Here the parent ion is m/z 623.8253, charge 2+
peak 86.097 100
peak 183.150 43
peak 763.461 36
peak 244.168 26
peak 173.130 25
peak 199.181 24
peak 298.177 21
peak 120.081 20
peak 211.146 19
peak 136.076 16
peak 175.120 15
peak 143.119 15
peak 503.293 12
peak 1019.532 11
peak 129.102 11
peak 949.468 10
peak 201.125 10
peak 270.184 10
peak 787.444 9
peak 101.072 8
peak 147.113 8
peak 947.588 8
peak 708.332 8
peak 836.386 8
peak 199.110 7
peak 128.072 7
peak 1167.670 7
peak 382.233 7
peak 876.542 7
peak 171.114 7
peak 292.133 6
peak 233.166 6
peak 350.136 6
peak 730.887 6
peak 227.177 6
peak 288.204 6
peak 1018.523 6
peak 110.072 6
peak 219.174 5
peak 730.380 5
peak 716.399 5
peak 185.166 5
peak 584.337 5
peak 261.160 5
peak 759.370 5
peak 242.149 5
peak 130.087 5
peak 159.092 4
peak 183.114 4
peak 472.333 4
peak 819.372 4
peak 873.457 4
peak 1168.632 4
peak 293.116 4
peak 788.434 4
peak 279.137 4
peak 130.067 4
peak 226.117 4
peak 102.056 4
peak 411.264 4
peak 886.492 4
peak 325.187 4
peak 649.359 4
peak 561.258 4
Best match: (+27.99)-VAVIQFSDDPK
Assignment confidence: good, 85%
Next best: none close
Mods: formylation on the N-terminus
Elemental formula: C56H87N13O19
Calculated monoisotopic mass: 1245.6241 Da
Mass error: +9.6 ppm
Share of listed intensity explained: 40%
Source protein: Collagen alpha-3(VI) chain (COL6A3, P12111)
Measured neutral mass: 1245.636 Da
Peak assignments:
peak 86.097 100 [imm L/I]
peak 183.150 43 [?]
peak 763.461 36 [?]
peak 244.168 26 [y(2)]
peak 173.130 25 [?]
peak 199.181 24 [?]
peak 298.177 21 [b(3)]
peak 120.081 20 [imm F]
peak 211.146 19 [?]
peak 136.076 16 [?]
peak 175.120 15 [?]
peak 143.119 15 [?]
peak 503.293 12 [?]
peak 1019.532 11 [?]
peak 129.102 11 [y(1)-H2O]
peak 949.468 10 [y(8)]
peak 201.125 10 [?]
peak 270.184 10 [a(3)]
peak 787.444 9 [?]
peak 101.072 8 [imm Q]
peak 147.113 8 [y(1)]
peak 947.588 8 [?]
peak 708.332 8 [y(6)]
peak 836.386 8 [y(7)]
peak 199.110 7 [b(2)]
peak 128.072 7 [b(1)]
peak 1167.670 7 [?]
peak 382.233 7 [?]
peak 876.542 7 [?]
peak 171.114 7 [a(2)]
peak 292.133 6 [?]
peak 233.166 6 [?]
peak 350.136 6 [internal-FSD]
peak 730.887 6 [?]
peak 227.177 6 [?]
peak 288.204 6 [?]
peak 1018.523 6 [?]
peak 110.072 6 [?]
peak 219.174 5 [?]
peak 730.380 5 [?]
peak 716.399 5 [?]
peak 185.166 5 [?]
peak 584.337 5 [?]
peak 261.160 5 [?]
peak 759.370 5 [?]
peak 242.149 5 [?]
peak 130.087 5 [y(1)-NH3]
peak 159.092 4 [?]
peak 183.114 4 [?]
peak 472.333 4 [?]
peak 819.372 4 [?]
peak 873.457 4 [?]
peak 1168.632 4 [?]
peak 293.116 4 [?]
peak 788.434 4 [?]
peak 279.137 4 [?]
peak 130.067 4 [?]
peak 226.117 4 [?]
peak 102.056 4 [?]
peak 411.264 4 [b(4)]
peak 886.492 4 [?]
peak 325.187 4 [?]
peak 649.359 4 [?]
peak 561.258 4 [y(5)]

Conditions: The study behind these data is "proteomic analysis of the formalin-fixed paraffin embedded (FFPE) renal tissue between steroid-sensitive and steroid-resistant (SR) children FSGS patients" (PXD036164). organism=Homo sapiens. The sample was digested using trypsin. Mass spectrometer Q Exactive HF, fragmentation HCD.